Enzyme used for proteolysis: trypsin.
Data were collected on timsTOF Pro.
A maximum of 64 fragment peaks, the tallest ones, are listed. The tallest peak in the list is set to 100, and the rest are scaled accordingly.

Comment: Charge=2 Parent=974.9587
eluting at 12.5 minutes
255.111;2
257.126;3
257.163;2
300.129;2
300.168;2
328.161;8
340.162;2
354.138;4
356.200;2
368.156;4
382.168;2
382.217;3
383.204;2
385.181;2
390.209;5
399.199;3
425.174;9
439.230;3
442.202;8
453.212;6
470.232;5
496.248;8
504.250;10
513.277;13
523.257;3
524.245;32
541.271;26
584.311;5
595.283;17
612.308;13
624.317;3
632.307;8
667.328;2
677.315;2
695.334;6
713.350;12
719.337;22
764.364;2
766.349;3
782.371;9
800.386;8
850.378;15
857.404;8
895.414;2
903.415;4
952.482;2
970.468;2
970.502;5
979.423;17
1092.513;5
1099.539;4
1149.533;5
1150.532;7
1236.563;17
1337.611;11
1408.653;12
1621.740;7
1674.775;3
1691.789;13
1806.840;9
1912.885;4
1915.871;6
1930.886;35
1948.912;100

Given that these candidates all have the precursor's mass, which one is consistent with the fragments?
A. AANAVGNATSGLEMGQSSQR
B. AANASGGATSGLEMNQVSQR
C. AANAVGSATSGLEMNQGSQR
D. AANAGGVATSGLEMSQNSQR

Option: D; peptide: AANAGGVATSGLEMSQNSQR. Matched b and y ions by option: 7 for A, 5 for B, 5 for C and 24 for D.

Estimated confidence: 99%
Marked peaks:
| m/z | ion |
|---|---|
| 1948.912 | parent |
| 524.245 | b7-NH3 |
| 541.271 | b7 |
| 719.337 | y6 |
| 979.423 | y8 |
| 595.283 | b8-NH3 |
| 1236.563 | y11 |
| 850.378 | y7 |
| 612.308 | b8 |
| 513.277 | a7 |
| 713.350 | b9 |
| 1408.653 | y13 |
| 1337.611 | y12 |
| 504.250 | y4 |
| 425.174 | b6-NH3 |
| 1806.840 | y18 |
| 782.371 | b10-H2O |
| 857.404 | b11 |
| 442.202 | b6 |
| 632.307 | y5 |
| 328.161 | b4 |
| 800.386 | b10 |
| 1621.740 | y16 |
| 1150.532 | y10 M+1 |
| 695.334 | b9-H2O |
| 970.502 | b12 |
| 390.209 | y3 |
| 1149.533 | y10 |
| 584.311 | a8 |
| 1092.513 | y9 |
| 1099.539 | b13 |
| 368.156 | b5-NH3 |
| 1674.775 | y17-H2O |
| 257.126 | b3 |
| 523.257 | b7-H2O |
| 300.168 | a4 |
| 895.414 | y18-NH3²⁺ |
| 300.129 | internal NAGG |
| 952.482 | b12-H2O |
| 385.181 | b5 |